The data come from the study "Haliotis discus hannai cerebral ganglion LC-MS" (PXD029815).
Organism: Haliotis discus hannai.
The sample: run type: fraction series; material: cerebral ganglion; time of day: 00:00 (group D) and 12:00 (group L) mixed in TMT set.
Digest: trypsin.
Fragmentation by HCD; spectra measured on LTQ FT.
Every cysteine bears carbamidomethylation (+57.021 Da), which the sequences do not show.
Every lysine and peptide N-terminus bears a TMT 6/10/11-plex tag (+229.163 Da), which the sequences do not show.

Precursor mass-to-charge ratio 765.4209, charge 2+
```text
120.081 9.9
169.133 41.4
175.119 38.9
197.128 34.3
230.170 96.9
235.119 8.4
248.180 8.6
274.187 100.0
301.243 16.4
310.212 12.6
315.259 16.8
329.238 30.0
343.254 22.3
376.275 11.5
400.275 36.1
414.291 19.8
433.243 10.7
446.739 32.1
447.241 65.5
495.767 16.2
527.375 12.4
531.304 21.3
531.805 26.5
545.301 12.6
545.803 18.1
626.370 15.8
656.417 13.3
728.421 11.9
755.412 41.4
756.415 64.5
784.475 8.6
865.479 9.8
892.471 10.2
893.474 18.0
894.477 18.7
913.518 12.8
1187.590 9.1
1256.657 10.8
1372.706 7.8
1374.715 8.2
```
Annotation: 274.187 y2; 230.170 tag ion; 756.415 parent-H2O 2+; 175.119 y1; 343.254 b1; 414.291 b2; 315.259 a1; 656.417 b4; 913.518 b6; 527.375 b3; 1256.657 b9; 1187.590 y10; 784.475 b5
Shortlist:
1. IALQ(deam)QEVEDVR (confidence 98%)
Chemical formula: C63[13C]4H113N16[15N]O23
Theoretical neutral mass: 1528.8300 Da
Precursor mass error: -1.8 ppm
Explained intensity: 43%
Backbone bonds with an ion: 8 of 10
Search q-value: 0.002
Source protein: Paramyosin (A0A286QYA2)
Location: 602-612
Precursor neutral mass: 1528.827 Da
Residues the ladder does not order: V7-D9